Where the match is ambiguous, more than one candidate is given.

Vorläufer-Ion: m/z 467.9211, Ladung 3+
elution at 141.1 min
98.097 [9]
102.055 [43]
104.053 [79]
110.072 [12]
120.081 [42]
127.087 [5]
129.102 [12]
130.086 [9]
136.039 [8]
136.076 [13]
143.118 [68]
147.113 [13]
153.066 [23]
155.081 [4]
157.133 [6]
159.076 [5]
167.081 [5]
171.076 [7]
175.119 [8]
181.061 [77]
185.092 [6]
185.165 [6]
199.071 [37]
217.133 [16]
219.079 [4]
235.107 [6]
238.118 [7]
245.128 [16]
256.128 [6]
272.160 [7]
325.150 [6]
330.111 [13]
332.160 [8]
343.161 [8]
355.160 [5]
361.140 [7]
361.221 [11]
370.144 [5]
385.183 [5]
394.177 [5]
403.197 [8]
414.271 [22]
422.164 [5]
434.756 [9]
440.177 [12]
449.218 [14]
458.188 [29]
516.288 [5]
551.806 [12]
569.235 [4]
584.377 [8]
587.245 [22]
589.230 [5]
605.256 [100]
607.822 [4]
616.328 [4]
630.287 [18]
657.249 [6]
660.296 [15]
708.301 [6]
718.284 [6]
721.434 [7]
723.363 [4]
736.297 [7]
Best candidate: (+57.02)-LEAYFHAVPGIK
Est. probability: 70%
Close rivals: -
Matched peaks: 143.12 a1; 102.06 E immonium; 120.08 F immonium; 414.27 y4; 147.11 y1; 136.08 Y immonium; 110.07 H immonium; 551.81 y10++; 129.10 y1-H2O; 361.22 y7++; 434.76 y8++; 130.09 y1-NH3; 584.38 y6; 272.16 a2; 721.43 y7; 516.29 y9++; 616.33 y11++

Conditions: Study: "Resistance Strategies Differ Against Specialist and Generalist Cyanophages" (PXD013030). The sample: organism: Synechococcus; treatment: cyanophage infection. The digesting enzyme was trypsin. Fragmentation: HCD; instrument: Q Exactive.